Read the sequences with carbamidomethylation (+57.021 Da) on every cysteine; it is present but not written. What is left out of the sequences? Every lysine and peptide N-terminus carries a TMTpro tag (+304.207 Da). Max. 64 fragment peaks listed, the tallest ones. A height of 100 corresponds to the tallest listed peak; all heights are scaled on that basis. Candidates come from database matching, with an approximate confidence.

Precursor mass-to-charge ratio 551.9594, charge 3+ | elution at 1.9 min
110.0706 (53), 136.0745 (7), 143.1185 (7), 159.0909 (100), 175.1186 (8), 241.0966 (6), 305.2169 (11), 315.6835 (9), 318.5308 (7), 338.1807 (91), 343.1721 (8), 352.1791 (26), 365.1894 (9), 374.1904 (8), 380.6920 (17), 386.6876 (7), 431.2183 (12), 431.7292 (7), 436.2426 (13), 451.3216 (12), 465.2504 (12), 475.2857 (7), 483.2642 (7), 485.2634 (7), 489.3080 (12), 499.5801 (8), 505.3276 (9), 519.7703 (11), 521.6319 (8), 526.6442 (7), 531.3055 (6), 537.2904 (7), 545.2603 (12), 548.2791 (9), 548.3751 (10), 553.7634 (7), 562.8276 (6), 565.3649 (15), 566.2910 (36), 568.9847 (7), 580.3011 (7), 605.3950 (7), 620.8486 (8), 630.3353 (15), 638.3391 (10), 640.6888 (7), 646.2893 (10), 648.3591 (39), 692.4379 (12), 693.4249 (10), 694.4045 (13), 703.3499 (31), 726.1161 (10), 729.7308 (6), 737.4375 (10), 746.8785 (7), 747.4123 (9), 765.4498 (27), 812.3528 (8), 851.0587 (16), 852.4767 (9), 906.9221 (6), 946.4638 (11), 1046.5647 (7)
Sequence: CTHWAEGGK [99%]
Modified residues: only the fixed ones | Monoisotopic mass: 1652.8590 Da | Explained intensity: 40% | From protein: C-1-tetrahydrofolate synthase, cytoplasmic (MTHFD1, P11586) | Species: Homo sapiens | Residues whose order the peaks leave open: none
Ions assigned: y1+ at 451.32, y3+ at 565.36, y4+ at 694.40, y5+ at 765.45, b1+ at 465.25, b2+ at 566.29, b3+ at 703.35, b3++ at 352.18, b6++ at 545.26, b2-H2O+ at 548.28, b3-H2O++ at 343.17, H immonium at 110.07, W immonium at 159.09, tag ion at 305.22

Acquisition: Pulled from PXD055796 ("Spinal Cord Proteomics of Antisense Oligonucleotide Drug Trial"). The material is from Homo sapiens. Recorded for this sample: run type: fraction series; material: spinal cord tissue; extract: high-pH reversed-phase peptide fraction; fraction: 87. The digest was prepared with trypsin. Mass spectrometer Orbitrap Astral, fragmentation HCD.